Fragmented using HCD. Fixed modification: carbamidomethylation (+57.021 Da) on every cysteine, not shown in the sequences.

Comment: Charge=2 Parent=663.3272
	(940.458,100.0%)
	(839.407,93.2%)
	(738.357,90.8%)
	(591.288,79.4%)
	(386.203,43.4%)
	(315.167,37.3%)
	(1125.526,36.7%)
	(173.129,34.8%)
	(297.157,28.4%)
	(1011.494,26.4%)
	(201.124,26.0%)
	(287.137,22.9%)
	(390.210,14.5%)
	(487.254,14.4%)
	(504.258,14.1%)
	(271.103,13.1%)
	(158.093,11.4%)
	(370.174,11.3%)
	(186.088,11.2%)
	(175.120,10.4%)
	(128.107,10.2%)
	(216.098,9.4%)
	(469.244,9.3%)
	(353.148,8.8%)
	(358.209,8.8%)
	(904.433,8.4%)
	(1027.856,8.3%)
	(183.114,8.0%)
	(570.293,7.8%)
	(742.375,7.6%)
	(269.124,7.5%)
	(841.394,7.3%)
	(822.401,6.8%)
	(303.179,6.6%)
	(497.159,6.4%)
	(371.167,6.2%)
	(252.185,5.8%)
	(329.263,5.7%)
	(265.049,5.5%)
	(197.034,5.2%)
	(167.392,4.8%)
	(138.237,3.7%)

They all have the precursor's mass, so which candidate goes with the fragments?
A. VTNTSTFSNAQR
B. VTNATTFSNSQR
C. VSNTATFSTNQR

B, VTNATTFSNSQR.

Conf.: firm
Fragment ions: 158.093 = y1-NH3 | 173.129 = a2 | 175.120 = y1 | 183.114 = b2-H2O | 186.088 = int(NA) | 201.124 = b2 | 216.098 = int(TN) | 269.124 = int(TNA-H2O) | 287.137 = int(TNA) | 297.157 = b3-H2O | 303.179 = y2 | 315.167 = b3 | 358.209 = a4 | 386.203 = b4 | 390.210 = y3 | 469.244 = b5-H2O | 487.254 = b5 | 504.258 = y4 | 570.293 = b6-H2O | 591.288 = y5 | 738.357 = y6 | 822.401 = b8 | 839.407 = y7 | 940.458 = y8 | 1011.494 = y9 | 1125.526 = y10